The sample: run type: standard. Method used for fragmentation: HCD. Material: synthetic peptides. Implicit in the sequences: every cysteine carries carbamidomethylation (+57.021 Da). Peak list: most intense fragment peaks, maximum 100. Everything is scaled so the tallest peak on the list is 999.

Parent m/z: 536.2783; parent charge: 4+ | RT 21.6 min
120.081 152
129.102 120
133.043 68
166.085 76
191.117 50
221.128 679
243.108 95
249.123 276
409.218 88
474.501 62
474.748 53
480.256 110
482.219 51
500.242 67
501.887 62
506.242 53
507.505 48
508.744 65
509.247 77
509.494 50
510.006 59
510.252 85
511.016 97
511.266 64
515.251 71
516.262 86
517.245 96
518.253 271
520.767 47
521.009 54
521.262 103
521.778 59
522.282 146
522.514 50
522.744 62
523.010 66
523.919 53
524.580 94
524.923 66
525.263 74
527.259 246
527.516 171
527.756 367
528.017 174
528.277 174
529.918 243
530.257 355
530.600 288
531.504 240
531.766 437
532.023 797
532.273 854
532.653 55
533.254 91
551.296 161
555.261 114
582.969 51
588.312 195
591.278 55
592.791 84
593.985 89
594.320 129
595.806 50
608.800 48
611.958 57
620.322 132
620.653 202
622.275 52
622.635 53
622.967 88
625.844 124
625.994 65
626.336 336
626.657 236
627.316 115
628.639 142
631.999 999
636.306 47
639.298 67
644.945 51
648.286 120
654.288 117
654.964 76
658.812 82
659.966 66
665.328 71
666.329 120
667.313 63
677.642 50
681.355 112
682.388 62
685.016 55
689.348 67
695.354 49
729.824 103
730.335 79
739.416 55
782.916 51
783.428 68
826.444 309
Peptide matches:
  TFNQSSNLSTHKIIHTGEK (90%)
Theoretical neutral mass: 2141.0865 Da
Backbone bonds with an ion: 8 of 18
Precursor neutral mass: 2141.084 Da
Fragment matches:
y11(2+)	625.844
y12(2+)	682.388
y13(2+)	739.416
y14(2+)	782.916
y14(3+)	522.282
y15(2+)	826.444
y15(3+)	551.296
y16(3+)	593.985
y17(3+)	631.999
y18(4+)	511.016
b2	249.123
y1-18	129.102
a2	221.128
precursor-18(4+)	531.766
precursor-17(4+)	532.023
int(IHTG)	409.218
immonium F	120.081
y18(4+)+i	511.266
precursor-17(4+)+i	532.273
y16(3+)+i	594.320